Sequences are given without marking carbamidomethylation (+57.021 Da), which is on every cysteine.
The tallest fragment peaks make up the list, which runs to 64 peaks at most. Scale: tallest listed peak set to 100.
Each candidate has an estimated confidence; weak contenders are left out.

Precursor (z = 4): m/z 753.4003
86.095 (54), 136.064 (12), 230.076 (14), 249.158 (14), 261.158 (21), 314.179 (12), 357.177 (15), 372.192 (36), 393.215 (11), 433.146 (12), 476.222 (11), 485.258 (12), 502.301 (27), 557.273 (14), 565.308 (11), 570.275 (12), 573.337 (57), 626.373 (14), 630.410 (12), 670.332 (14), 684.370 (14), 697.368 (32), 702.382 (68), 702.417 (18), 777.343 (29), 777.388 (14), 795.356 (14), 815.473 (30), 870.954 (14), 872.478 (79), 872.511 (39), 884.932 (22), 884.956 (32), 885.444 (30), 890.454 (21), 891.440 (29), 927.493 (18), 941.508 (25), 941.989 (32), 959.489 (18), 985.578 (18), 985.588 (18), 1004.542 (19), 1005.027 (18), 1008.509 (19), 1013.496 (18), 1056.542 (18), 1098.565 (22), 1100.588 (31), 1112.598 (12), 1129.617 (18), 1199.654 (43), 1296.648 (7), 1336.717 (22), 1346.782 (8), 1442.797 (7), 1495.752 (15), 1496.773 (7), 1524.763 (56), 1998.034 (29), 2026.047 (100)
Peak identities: 261.16 y2+ +NK, 502.30 y4+ +LQ, 573.34 y5+ +A, 702.38 y6+ +E, 815.47 y7+ +I, 872.48 y8+ +G, 985.58 y9+ +I, 1129.62 y11+ +SG, 565.31 y11++, 777.34 b7+, 890.45 b8+ +I, 1100.59 b10+ +PL, 1199.65 b11+ +V, 1336.72 b12+ +H, 697.37 b13++ +G, 1524.76 b14+ +M, 884.96 b16++ +PF, 941.51 b17++ +I, 2026.05 b19+ +SG, 1013.50 b19++, 1098.57 b21++ +IG, 372.19 y3-NH3+, 684.37 y6-H2O+, 1112.60 y11-NH3+, 1496.77 a14+, 1998.03 a19+, 86.10 immonium L/I
Possible identities:
#1 VDRSFGDIPLVHGMPFISGIGIEALQNK	99%
Elemental formula: C136H216N36O39S
Error: -0.8 ppm
Share of listed intensity explained: 62%
Bonds covered: 16 of 27
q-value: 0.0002
From protein: PTS system galactitol-specific EIIB component (gatB, P37188)
Taxon: Escherichia coli

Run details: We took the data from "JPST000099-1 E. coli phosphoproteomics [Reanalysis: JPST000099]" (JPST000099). Sample from Escherichia coli. Experimental condition: extract: phosphopeptide enrichment. The protease here was trypsin. Tandem mass spectra were obtained on TripleTOF 5600.